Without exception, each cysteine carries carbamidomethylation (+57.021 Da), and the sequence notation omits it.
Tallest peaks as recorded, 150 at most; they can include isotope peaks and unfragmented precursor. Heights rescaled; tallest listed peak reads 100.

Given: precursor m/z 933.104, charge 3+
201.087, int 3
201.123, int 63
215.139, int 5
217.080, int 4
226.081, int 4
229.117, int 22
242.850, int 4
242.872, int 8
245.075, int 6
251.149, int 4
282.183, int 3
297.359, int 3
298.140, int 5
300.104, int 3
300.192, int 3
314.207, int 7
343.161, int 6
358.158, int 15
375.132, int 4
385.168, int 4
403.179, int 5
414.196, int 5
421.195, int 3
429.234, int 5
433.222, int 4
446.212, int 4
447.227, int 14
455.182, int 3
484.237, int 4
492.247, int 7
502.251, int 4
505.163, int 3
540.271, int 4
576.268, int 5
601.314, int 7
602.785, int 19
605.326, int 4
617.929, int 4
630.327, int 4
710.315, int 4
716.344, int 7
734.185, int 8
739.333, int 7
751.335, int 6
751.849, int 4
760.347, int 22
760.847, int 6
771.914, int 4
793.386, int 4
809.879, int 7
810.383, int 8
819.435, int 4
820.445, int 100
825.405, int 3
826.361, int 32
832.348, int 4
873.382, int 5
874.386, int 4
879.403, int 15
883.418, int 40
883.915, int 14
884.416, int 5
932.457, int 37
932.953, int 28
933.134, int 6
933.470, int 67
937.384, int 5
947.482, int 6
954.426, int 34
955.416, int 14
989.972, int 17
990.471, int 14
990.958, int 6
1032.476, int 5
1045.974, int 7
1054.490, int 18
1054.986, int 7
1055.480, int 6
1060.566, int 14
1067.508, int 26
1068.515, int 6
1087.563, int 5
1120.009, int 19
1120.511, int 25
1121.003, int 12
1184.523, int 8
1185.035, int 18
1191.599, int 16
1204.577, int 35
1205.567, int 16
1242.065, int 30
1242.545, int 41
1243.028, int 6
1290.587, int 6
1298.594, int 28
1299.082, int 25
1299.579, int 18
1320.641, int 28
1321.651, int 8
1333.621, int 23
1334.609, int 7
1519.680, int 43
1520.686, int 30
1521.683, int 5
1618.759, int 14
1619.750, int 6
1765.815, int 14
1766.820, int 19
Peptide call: SILDEMENVFVWEHLQSYEGQSR isolated at M+1
Estimated probability: 90%
Modifications: none | Theoretical neutral mass: 2795.2861 Da | Share of listed intensity explained: 57% | Backbone bonds with an ion: 17 of 22 | From protein: C-type mannose receptor 2 (MRC2, Q9UBG0) | Species: Homo sapiens | Order not shown by the fragments: S1-I2, N8-V9, G20-R23
Ions assigned: y4 at 447.227, y5 at 576.268, y6 at 739.333, y7 at 826.361, y8 at 954.426, y9 at 1067.508, y10 at 1204.577, y10^2 at 602.785, y11 at 1333.621, y12 at 1519.680, y12^2 at 760.347, y13 at 1618.759, y13^2 at 809.879, y14 at 1765.815, y14^2 at 883.418, y16^2 at 989.972, y17^2 at 1054.490, y18^2 at 1120.009, y19^2 at 1184.523, y20^2 at 1242.065, y21^2 at 1298.594, b2 at 201.123, b3 at 314.207, b4 at 429.234, y8-NH3 at 937.384, y12-H2O^2 at 751.335, y17-NH3^2 at 1045.974, b5-H2O at 540.271, int DE-CO at 217.080, int LD at 229.117, int DE at 245.075, int HL at 251.149, int ENV at 343.161, int LDE at 358.158, int MEN at 375.132, int FVW at 433.222, int LQSY at 492.247, y12^2 M+1 at 760.847, y13^2 M+1 at 810.383, y14^2 M+1 at 883.915, y14^2 M+2 at 884.416, y16^2 M+1 at 990.471, y17^2 M+1 at 1054.986, y17^2 M+2 at 1055.480, y9 M+1 at 1068.515, y18^2 M+1 at 1120.511, y18^2 M+2 at 1121.003, y19^2 M+1 at 1185.035, y12 M+1 at 1520.686, y12 M+2 at 1521.683, y13 M+1 at 1619.750, y14 M+1 at 1766.820

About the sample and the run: Sample: Homo sapiens. Sample details: run type: fraction series; material: primary fibroblasts, quiescent; genotype: mixed 1:1: Atg5 knockout and wild type with vector; method: SILAC 13C6 Arg/Lys heavy (wild type) vs light (Atg5-/-), high-pH fractionation, Q Exactive; silac mix: heavy wild type plus vector, light Atg5-/-; fraction: fraction 5. Fragmentation mode: HCD.